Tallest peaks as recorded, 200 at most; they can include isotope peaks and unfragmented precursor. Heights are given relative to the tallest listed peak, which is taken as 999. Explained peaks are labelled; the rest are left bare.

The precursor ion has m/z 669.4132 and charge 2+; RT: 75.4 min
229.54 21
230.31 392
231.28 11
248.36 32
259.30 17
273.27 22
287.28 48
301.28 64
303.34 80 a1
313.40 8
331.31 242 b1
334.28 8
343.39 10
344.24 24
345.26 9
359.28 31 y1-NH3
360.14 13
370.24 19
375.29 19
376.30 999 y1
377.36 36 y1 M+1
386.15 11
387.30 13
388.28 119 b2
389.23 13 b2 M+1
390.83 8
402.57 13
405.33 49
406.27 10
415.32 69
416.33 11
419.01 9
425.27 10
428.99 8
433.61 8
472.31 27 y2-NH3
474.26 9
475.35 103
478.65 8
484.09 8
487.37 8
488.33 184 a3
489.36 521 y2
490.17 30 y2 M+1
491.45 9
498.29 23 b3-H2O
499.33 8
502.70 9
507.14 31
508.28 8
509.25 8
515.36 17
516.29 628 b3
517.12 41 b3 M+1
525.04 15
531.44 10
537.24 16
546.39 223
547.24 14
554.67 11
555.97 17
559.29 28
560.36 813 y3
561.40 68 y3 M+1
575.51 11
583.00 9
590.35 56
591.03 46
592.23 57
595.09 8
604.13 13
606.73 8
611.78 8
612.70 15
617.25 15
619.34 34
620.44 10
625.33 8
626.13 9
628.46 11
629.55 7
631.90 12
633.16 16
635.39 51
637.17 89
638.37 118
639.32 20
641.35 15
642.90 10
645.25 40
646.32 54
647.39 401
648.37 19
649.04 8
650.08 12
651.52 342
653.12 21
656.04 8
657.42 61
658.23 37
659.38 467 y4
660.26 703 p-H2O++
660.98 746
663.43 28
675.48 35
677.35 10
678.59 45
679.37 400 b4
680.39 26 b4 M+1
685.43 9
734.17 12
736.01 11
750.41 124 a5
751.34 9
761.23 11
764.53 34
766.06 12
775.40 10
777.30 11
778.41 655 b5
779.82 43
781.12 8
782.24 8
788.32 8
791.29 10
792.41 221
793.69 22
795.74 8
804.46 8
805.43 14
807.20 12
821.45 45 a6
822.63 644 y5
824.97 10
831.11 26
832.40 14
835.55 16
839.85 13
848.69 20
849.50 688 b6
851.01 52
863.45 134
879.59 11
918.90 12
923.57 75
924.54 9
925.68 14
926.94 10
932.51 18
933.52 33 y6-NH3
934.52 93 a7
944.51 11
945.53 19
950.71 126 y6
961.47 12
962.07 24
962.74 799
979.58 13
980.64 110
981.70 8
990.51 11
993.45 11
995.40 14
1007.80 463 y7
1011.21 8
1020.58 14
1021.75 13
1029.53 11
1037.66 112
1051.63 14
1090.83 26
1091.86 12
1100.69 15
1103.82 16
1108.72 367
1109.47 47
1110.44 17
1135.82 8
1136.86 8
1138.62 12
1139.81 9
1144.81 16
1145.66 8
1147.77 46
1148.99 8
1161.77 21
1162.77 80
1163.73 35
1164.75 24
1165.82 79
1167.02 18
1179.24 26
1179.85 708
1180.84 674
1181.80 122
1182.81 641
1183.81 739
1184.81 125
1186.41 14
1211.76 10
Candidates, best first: {"[TMT6plex]-TGQYVAIK[TMT6plex]": 0.99}
Modified residues: a TMT 6/10/11-plex tag on the N-terminus and a TMT 6/10/11-plex tag on K8
Calculated monoisotopic mass: 1336.8120 Da
Precursor error: -0.1 ppm
Matched intensity: 45%
Bond coverage: 7 of 7
Taxon: Paratrimastix pyriformis
Neutral mass: 1336.812 Da
Order not shown by the fragments: none

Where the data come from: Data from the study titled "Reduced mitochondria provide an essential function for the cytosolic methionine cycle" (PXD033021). Sample from Paratrimastix pyriformis. The proteins were cleaved with trypsin. How were the spectra acquired? On Orbitrap Fusion, using CID. Expect fragment mass errors of up to 0.5 m/z.